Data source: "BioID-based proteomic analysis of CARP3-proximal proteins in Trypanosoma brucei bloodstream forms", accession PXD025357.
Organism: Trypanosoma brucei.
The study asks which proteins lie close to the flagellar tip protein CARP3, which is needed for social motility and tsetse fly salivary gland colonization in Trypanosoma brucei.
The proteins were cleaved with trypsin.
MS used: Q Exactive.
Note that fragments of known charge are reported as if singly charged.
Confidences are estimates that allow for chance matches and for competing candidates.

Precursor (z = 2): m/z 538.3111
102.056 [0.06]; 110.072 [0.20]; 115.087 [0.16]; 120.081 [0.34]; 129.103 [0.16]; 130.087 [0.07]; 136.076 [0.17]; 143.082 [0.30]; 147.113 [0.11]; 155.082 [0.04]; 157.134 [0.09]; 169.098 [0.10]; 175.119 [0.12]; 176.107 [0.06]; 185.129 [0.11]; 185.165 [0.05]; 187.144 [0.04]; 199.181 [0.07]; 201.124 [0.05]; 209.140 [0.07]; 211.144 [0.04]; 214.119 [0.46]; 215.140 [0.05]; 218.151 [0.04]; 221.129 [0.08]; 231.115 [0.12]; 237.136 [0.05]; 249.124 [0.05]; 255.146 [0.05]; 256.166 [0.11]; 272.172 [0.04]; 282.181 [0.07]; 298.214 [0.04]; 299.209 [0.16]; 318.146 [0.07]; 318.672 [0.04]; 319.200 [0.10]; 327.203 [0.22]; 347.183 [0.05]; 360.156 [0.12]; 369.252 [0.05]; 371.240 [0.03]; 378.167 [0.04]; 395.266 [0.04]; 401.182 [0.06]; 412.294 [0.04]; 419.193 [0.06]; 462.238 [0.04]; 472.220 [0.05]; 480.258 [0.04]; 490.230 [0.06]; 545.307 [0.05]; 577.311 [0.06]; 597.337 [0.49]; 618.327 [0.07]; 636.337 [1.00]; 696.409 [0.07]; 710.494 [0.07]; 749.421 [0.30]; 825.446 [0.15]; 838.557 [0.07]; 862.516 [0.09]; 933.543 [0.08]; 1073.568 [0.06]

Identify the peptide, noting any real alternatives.
* AAALLPGYTAK (0.99)

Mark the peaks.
{"a2": 115.087, "y1-H2O": 129.103, "y1-NH3": 130.087, "imm. Y": 136.076, "b2": 143.082, "y1": 147.113, "internal PG": 155.082, "internal AL-CO": 157.134, "internal AL": 185.129, "y2-NH3": 201.124, "internal LP": 211.144, "b3": 214.119, "y2": 218.151, "internal AAL": 256.166, "internal ALL": 298.214, "a4": 299.209, "internal PGY": 318.146, "y6++": 318.672, "y3": 319.200, "b4": 327.203, "internal AALL": 369.252, "internal ALLP": 395.266, "internal PGYT": 419.193, "internal PGYTA": 490.230, "y6-H2O": 618.327, "y6": 636.337, "y7": 749.421, "y9": 933.543}

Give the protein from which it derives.
PH domain-containing protein (Tb11.01.4480, Q382R7), residues 380 to 390.

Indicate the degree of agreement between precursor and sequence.
Calculated m/z: 538.3109; error: +0.3 ppm.